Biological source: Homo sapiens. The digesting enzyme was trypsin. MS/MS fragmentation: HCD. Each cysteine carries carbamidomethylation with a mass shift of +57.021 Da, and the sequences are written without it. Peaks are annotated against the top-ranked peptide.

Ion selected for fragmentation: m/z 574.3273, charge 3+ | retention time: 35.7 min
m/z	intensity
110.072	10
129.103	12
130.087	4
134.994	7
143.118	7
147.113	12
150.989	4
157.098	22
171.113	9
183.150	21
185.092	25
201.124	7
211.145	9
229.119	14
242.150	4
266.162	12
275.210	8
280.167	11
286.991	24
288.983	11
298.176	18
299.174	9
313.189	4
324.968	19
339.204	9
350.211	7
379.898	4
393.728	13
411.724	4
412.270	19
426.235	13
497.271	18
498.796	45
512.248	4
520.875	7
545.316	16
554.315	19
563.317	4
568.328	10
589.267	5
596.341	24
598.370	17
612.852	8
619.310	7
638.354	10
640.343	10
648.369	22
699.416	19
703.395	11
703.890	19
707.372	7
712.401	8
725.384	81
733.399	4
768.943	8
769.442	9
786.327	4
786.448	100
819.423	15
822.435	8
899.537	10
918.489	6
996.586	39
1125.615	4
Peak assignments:
mz,ion
110.072,imm(H)
129.103,y(1)-H2O
130.087,y(1)-NH3
143.118,int. AV-CO
147.113,y(1)
157.098,a(2)
171.113,int. AV
183.150,int. PL-CO
185.092,b(2)
201.124,int. IS
211.145,int. PL
229.119,int. VE
242.150,int. LQ
266.162,int. HK
275.210,y(2)
280.167,b(3)-H2O
298.176,b(3)
299.174,int. QAV
313.189,int. LQA
339.204,int. PLQ
350.211,y(6)++
393.728,y(7)++
412.270,y(3)
426.235,b(4)
497.271,b(5)
498.796,y(9)++
545.316,y(15)+++
554.315,y(10)-H2O++
563.317,y(10)++
568.328,p-H2O+++
596.341,b(6)
598.370,y(5)
612.852,y(11)++
638.354,int. PLQAVE
648.369,y(12)++
699.416,y(6)
703.395,y(13)-H2O++
703.890,y(13)-NH3++
707.372,b(7)-H2O
712.401,y(13)++
725.384,b(7)
768.943,y(14)++
769.442,y(14)++ M+1
786.448,y(7)
822.435,b(8)
899.537,y(8)
918.489,b(9)-NH3
996.586,y(9)
First choice: SPLQAVEPISTSVHKK
Match confidence: almost certain, 99%
Chemical formula: C76H129N21O24; Theoretical neutral mass: 1719.9519 Da; Precursor error: +4.7 ppm; Matched intensity: 86%; Measured neutral mass: 1719.960 Da; Order not fixed by the main ion series: S12-V13